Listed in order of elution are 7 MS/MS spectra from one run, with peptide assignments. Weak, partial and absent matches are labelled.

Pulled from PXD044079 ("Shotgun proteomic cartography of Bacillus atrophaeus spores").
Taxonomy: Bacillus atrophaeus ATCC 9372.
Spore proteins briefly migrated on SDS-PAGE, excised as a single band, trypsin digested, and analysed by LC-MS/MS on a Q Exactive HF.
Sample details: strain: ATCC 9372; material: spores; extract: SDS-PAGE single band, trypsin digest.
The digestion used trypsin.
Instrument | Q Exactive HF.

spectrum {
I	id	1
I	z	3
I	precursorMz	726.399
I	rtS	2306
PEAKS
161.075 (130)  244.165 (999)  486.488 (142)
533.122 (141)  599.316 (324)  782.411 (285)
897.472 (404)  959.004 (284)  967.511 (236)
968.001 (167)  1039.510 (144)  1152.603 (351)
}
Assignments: 244.165 y2 +PK, 897.472 y8, 1039.510 b9, 1152.603 b10 +I, 967.511 b17^2+, 782.411 y7-H2O, 959.004 b17-NH3^2+
Putative peptide: QQRPSLNQSIKPQNQSVPK (prob. 60%) / other (prob. 40%)

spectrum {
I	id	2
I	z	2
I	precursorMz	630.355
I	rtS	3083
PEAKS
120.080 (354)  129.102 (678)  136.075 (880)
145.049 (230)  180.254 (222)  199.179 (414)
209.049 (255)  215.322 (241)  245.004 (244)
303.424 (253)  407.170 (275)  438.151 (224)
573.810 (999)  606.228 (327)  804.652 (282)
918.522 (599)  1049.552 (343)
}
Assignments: 918.522 y9, 1049.552 y10 +M, 573.810 y11^2+ +P, 129.102 y1-H2O
Putative peptide: IPMTSDGLKAVK (prob. 90%)
PTMs: none
Share of listed intensity explained: 38%

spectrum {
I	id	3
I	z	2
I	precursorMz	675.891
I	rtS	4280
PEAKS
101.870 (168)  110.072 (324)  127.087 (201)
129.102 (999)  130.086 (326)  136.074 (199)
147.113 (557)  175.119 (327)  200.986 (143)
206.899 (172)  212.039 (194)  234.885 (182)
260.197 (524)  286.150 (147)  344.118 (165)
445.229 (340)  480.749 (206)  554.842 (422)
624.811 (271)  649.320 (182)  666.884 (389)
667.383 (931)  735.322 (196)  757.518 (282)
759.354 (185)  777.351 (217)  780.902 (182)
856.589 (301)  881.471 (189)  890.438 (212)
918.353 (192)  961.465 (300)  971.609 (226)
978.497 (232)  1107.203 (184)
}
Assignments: 147.113 y1 +K, 260.197 y2 +I, 757.518 y7, 856.589 y8 +V, 971.609 y9 +D, 554.842 y10^2+ +H, 978.497 b9, 129.102 y1-H2O, 130.086 y1-NH3, 777.351 b7-NH3, 890.438 b8-NH3, 445.229 b8-H2O^2+, 961.465 b9-NH3, 480.749 b9-H2O^2+, 666.884 parent-H2O^2+, 667.383 parent-NH3^2+, 110.072 immonium H
Putative peptide: QNHDVTVIAIIK (prob. 99%)
PTMs: none
Share of listed intensity explained: 66%

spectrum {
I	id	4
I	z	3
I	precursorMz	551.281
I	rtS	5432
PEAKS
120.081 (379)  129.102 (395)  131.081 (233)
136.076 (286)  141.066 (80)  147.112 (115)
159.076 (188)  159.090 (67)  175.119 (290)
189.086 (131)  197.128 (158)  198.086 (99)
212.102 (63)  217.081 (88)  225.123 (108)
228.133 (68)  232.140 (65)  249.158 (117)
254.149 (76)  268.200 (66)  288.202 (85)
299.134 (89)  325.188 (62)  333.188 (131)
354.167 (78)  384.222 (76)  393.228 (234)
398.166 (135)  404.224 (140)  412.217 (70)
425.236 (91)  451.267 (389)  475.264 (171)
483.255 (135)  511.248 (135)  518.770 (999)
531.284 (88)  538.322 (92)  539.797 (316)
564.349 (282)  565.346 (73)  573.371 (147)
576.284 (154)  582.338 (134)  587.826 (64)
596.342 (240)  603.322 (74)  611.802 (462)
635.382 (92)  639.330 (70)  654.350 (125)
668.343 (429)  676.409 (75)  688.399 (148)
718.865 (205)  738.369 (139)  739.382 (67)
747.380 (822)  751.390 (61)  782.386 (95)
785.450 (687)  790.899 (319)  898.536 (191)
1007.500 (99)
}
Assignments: 175.119 y1 +R, 518.770 y8^2+, 576.284 y9^2+ +D, 611.802 y10^2+ +A, 668.343 y11^2+ +L, 718.865 y12^2+ +T, 747.380 y13^2+ +G, 790.899 y14^2+ +S, 159.076 b2 +AS, 738.369 y13-H2O^2+, 782.386 y14-NH3^2+, 141.066 b2-H2O, 198.086 b3-H2O, 299.134 b4-H2O, 412.217 b5-H2O, 483.255 b6-H2O, 131.081 a2, 120.081 immonium F
Putative peptide: ASGTLADLREQFGMR (prob. 99%)
PTMs: none
Share of listed intensity explained: 44%

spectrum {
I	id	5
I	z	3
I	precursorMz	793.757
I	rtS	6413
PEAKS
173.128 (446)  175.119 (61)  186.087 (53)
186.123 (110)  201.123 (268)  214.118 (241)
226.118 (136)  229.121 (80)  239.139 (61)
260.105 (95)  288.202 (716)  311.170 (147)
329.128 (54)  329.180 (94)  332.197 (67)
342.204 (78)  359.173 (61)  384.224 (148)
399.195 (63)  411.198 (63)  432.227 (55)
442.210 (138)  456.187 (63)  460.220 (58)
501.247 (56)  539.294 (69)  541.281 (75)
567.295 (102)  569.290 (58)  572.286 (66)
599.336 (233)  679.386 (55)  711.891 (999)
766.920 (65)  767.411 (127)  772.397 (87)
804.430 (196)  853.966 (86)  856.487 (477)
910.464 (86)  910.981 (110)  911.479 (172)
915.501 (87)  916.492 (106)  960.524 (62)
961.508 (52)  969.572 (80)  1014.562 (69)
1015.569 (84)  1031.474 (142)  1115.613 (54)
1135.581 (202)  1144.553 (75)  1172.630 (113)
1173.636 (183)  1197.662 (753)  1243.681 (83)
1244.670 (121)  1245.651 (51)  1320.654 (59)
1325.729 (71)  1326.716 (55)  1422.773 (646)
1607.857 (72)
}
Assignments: 175.119 y1 +R, 288.202 y2 +L, 856.487 y7, 969.572 y8 +L, 1197.662 y10 +PM, 599.336 y10^2+, 1325.729 y12 +GA, 1422.773 y13 +P, 711.891 y13^2+, 1607.857 y15 +GQ, 804.430 y15^2+, 853.966 y16^2+ +V, 910.981 y17^2+ +N, 960.524 y18^2+ +V, 201.123 b2 +SI, 329.180 b4 +AG, 460.220 b5 +M, 772.397 b8 +VNV, 766.920 y14-H2O^2+, 767.411 y14-NH3^2+, 311.170 b4-H2O, 442.210 b5-H2O, 541.281 b6-H2O, 173.128 a2, 432.227 a5, 186.087 GQ internal, 186.123 VN-CO internal, 214.118 VN internal, 226.118 QP internal, 260.105 AGM internal, 359.173 AGMV internal, 399.195 NVGQ internal, 567.295 PGAPML internal, 569.290 PKVED internal, 911.479 y17^2+ iso1
Putative peptide: SIAGMVNVGQPGAPMLPKVEDLR (prob. 99%)
PTMs: none
Share of listed intensity explained: 74%

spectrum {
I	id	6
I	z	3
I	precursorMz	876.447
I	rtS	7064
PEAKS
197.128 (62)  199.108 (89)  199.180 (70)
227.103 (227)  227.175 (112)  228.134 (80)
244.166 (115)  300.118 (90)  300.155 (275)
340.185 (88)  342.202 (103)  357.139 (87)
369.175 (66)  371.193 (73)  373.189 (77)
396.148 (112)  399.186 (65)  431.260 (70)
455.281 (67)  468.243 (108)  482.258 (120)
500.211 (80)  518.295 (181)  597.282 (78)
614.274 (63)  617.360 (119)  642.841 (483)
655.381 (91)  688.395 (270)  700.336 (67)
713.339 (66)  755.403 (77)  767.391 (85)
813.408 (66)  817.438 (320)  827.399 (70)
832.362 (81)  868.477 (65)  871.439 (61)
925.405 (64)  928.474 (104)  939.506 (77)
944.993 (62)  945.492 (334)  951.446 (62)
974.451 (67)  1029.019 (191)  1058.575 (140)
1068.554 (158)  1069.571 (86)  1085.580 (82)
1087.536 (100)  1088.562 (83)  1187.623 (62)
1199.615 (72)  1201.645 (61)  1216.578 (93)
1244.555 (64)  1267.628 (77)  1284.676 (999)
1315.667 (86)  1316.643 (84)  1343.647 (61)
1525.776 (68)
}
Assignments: 431.260 y4, 518.295 y5 +S, 617.360 y6 +V, 688.395 y7 +A, 817.438 y8 +E, 945.492 y9 +Q, 1058.575 y10 +L, 1187.623 y11 +E, 1284.676 y12 +P, 642.841 y12^2+, 300.155 b3 +ADI, 1343.647 b14, 928.474 y9-NH3, 482.258 b5-H2O, 700.336 b7-H2O, 813.408 b8-H2O, 197.128 VP internal, 199.108 PE-CO internal, 199.180 II-CO internal, 227.103 PE internal, 227.175 II internal, 228.134 LGG internal, 300.118 PSD internal, 340.185 PEL internal, 342.202 DII internal, 357.139 GPSD internal, 371.193 ELQ internal, 399.186 PSDV internal, 468.243 PELQ internal, 597.282 PELQE internal
Putative peptide: ADIISMSLGGPSDVPELQEAVSNAVK (prob. 90%)
PTMs: none
Share of listed intensity explained: 64%

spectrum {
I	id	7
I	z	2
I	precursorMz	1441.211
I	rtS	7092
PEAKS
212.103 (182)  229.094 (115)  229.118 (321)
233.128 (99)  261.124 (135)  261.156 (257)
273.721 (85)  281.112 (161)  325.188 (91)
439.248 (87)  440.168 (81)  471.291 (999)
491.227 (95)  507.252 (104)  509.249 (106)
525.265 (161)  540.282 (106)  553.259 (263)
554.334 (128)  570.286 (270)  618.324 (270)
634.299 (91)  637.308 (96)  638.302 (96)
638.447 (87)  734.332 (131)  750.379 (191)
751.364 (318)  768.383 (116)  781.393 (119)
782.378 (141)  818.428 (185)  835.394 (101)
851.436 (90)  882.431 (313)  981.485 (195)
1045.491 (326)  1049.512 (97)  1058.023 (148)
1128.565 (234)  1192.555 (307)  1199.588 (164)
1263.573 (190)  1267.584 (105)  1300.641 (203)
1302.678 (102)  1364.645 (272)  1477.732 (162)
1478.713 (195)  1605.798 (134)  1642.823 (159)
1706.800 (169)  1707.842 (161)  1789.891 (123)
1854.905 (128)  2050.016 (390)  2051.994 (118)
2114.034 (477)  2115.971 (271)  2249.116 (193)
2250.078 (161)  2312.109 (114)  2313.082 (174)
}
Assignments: 261.156 y2 +NK, 471.291 y4 +PI, 618.324 y5 +M(+15.99), 781.393 y6 +Y, 882.431 y7 +T, 1045.491 y8 +Y, 1192.555 y9 +F, 1364.645 y11 +TA, 1477.732 y12 +L, 1605.798 y13 +Q, 2114.034 y17, 2312.109 y19 +PT, 229.118 b2 +VE, 570.286 b5 +LNN, 768.383 b7 +PT, 1128.565 y9-CH4SO, 2050.016 y17-CH4SO, 553.259 b5-NH3, 750.379 b7-H2O, 751.364 b7-NH3, 212.103 NP internal, 229.094 NN internal, 233.128 PY-CO internal, 261.124 PY internal, 325.188 PIN internal
Putative peptide: VELNNPTPYFTQLTAFYTYM(+15.99)PINK (prob. 99%)
PTMs: oxidation on M20
Share of listed intensity explained: 56%